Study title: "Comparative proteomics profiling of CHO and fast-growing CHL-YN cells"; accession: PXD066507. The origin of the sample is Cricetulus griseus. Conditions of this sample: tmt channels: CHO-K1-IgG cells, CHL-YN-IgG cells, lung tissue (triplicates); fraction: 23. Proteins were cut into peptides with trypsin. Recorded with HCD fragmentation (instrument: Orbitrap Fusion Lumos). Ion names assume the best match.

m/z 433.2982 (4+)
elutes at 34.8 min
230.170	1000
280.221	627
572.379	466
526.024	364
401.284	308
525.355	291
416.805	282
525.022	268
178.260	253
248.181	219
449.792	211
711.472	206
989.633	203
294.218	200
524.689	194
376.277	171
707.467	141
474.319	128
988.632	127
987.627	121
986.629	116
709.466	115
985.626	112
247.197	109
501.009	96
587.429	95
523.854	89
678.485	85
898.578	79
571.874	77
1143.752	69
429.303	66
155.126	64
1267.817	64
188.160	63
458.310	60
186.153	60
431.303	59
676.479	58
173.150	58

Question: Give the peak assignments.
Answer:
m/z 376.277: y(1) +K[+229.1629]
m/z 416.805: y(3) 2+ +VK[+229.1629]
m/z 474.319: y(4) 2+ +D
m/z 523.854: y(5) 2+ +V
m/z 1143.752: y(6) +P
m/z 572.379: y(6) 2+
m/z 587.429: b(1) +[+229.1629]-K[+229.1629]
m/z 294.218: b(1) 2+
m/z 898.578: b(4) +PVD
m/z 449.792: b(4) 2+
m/z 230.170: cleaved tag

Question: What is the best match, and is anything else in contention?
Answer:
* [+229.1629]-K[+229.1629]PVDVK[+229.1629]K[+229.1629] 0.99